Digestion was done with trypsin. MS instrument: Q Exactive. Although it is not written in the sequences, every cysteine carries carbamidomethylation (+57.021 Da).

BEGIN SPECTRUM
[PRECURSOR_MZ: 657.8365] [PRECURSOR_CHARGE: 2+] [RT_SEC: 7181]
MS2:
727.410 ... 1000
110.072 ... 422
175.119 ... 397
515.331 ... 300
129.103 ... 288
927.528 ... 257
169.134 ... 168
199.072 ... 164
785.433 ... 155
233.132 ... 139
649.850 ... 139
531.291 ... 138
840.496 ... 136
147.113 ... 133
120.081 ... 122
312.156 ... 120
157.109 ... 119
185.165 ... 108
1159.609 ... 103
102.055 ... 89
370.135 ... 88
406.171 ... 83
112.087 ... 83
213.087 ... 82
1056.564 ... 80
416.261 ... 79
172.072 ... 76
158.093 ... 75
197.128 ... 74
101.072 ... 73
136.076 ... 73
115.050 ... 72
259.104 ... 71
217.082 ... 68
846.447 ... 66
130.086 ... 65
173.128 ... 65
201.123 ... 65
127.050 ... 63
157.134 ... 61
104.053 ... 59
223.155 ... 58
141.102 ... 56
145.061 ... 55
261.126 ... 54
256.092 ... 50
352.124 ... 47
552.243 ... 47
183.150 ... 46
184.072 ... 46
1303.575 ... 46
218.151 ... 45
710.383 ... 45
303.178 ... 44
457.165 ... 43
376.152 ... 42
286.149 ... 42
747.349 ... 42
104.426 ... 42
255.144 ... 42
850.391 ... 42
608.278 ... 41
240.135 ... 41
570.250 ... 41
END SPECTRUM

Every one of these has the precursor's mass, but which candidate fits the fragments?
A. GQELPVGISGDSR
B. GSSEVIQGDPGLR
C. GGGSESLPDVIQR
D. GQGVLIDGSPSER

Candidate C. b and y ions matched: 1 for A, 2 for B, 11 for C and 1 for D.

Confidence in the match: confident, 99%
Peaks accounted for:
- 727.410: y6
- 175.119: y1
- 515.331: y4
- 927.528: y8
- 199.072: int SE-H2O
- 840.496: y7
- 312.156: int PDV
- 157.109: y1-H2O
- 102.055: immonium E
- 370.135: b5-H2O
- 112.087: immonium R-NH3
- 213.087: int PD
- 1056.564: y9
- 416.261: y3
- 172.072: b3
- 158.093: y1-NH3
- 101.072: immonium Q
- 115.050: b2
- 259.104: b4
- 217.082: int SE
- 173.128: int SL-CO
- 201.123: int SL
- 127.050: int GS-H2O
- 145.061: int GS
- 710.383: y6-NH3
- 303.178: y2
- 457.165: b6-H2O
- 286.149: y2-NH3
- 570.250: b7-H2O